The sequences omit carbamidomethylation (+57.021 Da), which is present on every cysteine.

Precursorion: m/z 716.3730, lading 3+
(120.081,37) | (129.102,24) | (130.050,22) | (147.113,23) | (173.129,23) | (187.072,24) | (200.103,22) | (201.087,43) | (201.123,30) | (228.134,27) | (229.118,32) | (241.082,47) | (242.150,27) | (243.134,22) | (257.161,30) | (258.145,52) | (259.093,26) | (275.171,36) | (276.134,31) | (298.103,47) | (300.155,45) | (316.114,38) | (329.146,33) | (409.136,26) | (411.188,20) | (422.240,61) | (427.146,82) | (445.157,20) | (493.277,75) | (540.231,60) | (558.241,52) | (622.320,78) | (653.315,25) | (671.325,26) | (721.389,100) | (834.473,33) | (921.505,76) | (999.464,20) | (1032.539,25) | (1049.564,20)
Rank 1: EGEELIQAEVQSLVEAFQK (very strong, 99%)
Modified residues: none
Chemical formula: C94H151N23O34
Theoretical neutral mass: 2146.0794 Da
Backbone bonds with an ion: 15 of 18
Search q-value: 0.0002
Protein: Cytochrome P450 2S1 (Cyp2s1, Q9DBX6)
Protein positions: 145-163
Organism: Mus musculus
Precursor neutral mass: 2146.097 Da
Order taken from the database: E1-G2, Q7-E9
Explained peaks: 120.08 imm. F | 129.10 y(1)-H2O | 147.11 y(1) | 173.13 int SL-CO | 187.07 b(2) | 200.10 int QA | 201.09 int AE | 201.12 int SL | 228.13 int VQ | 229.12 int EV | 241.08 int EE-H2O | 242.15 int IQ | 243.13 int EL | 257.16 y(2)-H2O | 258.15 y(2)-NH3 | 259.09 int EE | 275.17 y(2) | 276.13 int FQ | 298.10 b(3)-H2O | 300.16 int AEV | 316.11 b(3) | 329.15 int QAE | 422.24 y(3) | 427.15 b(4)-H2O | 445.16 b(4) | 493.28 y(4) | 540.23 b(5)-H2O | 558.24 b(5) | 622.32 y(5) | 653.32 b(6)-H2O | 671.33 b(6) | 721.39 y(6) | 834.47 y(7) | 921.51 y(8) | 999.46 b(9) | 1032.54 y(9)-NH3 | 1049.56 y(9)

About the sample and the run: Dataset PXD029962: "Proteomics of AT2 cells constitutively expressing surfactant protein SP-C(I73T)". Source organism: Mus musculus. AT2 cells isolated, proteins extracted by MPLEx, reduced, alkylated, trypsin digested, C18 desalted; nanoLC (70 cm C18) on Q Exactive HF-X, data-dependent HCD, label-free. Conditions of this sample: strain: C57BL/6J; material: isolated lung alveolar type 2 cells; genotype: Sftpc I73T knock-in (I73T/CreERT). The protease used was trypsin. These are HCD spectra.